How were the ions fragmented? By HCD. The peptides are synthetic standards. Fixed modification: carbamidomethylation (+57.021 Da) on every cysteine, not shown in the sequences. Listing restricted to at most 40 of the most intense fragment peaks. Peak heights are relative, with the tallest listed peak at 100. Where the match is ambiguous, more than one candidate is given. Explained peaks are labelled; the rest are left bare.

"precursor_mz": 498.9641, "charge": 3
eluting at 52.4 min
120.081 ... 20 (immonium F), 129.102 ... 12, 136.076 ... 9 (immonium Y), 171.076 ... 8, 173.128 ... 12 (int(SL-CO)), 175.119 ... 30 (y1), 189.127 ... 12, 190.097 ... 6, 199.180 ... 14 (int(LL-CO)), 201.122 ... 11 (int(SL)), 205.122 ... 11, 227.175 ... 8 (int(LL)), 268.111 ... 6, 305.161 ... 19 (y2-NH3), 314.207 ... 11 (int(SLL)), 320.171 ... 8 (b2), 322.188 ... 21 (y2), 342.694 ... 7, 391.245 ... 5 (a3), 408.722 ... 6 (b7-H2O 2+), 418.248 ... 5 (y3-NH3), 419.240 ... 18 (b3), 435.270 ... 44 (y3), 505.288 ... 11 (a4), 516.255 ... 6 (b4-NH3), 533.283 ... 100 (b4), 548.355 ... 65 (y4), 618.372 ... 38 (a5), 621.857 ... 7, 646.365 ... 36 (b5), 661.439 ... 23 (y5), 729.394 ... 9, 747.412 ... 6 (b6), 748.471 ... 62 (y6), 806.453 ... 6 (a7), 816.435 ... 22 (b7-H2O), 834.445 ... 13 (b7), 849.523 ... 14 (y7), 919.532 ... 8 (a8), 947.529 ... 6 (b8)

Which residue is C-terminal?
R (arginine).

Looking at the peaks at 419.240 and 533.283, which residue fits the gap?
The residue mass of asparagine (N) is 114.043, which matches the gap of 114.043.

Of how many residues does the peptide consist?
Residue count: 12.

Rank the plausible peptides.
RYVNLTSLLIFR
Conf.: near certain, 99%